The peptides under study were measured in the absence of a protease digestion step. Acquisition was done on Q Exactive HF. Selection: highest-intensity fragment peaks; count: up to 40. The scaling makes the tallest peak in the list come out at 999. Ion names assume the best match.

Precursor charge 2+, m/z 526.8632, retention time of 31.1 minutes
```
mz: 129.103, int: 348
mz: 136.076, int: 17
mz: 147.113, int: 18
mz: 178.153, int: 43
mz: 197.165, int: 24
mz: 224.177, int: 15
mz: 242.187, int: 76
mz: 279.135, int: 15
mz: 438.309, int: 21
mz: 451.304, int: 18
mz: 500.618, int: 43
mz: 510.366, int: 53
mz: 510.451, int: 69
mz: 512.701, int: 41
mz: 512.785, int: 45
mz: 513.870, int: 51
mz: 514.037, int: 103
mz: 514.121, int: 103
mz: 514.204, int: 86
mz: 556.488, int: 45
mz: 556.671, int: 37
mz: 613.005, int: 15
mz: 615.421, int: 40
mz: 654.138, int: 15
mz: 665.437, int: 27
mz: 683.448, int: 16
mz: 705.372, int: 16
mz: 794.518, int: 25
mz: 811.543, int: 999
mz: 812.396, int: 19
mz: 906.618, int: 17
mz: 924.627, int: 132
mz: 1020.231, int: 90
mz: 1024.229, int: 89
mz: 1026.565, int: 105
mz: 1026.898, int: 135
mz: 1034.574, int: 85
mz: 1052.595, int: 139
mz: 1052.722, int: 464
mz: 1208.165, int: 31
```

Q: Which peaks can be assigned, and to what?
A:
m/z 129.103: y1-H2O
m/z 147.113: y1
m/z 224.177: b2-H2O
m/z 242.187: b2
m/z 438.309: b4
m/z 615.421: y5
m/z 665.437: internal PVKIVQ
m/z 794.518: y7-NH3
m/z 811.543: y7
m/z 906.618: b8
m/z 924.627: y8
m/z 1052.722: precursor

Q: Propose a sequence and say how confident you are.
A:
- KLPVKIVQK [95%]

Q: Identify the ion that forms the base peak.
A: The annotation at m/z 811.543 is y7, which stands for the last 7 residues (PVKIVQK), charge 1+.